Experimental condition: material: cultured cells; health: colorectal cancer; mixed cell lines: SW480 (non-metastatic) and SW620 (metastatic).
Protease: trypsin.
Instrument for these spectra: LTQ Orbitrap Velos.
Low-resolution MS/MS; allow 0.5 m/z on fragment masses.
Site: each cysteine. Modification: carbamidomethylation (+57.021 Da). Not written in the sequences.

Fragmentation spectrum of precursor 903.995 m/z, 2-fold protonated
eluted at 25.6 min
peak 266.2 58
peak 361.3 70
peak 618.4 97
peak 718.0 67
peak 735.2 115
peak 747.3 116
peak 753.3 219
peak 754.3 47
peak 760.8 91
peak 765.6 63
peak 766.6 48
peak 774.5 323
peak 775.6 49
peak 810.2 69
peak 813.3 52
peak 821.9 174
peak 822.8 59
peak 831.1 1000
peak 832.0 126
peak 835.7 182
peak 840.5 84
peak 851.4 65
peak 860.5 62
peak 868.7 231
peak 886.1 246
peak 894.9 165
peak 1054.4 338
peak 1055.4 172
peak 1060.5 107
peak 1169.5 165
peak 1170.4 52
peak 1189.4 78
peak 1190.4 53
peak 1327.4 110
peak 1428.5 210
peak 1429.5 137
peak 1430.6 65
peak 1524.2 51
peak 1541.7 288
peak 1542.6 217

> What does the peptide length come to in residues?
Length: 17 residues.

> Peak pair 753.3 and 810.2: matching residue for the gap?
Taking the difference yields 56.9, in agreement with glycine (G), residue mass 57.0.

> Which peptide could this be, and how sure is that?
HKITSADGHIESSALLK
Estimated probability: 0.99

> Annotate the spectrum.
831.1 is b16++, 1054.4 is y10, 774.5 is b15++, 1541.7 is y15, 753.3 is b7, 1542.6 is y15 isotope, 1428.5 is y14, 835.7 is y16++, 1055.4 is y10 isotope, 1169.5 is y11, 894.9 is precursor-H2O++, 1429.5 is y14 isotope, 747.3 is y7, 735.2 is b7-H2O, 1327.4 is y13, 1060.5 is b10, 618.4 is y6, 1189.4 is b11, 361.3 is b3-H2O, 810.2 is b8, 718.0 is b14++, 860.5 is y8, 266.2 is b2, 1190.4 is b11 isotope, 1170.4 is y11 isotope, 754.3 is b7 isotope

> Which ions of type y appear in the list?
y6, y7, y8, y10, y11, y13, y14, y15 and y16.

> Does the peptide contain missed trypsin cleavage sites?
After K2; 1 in total.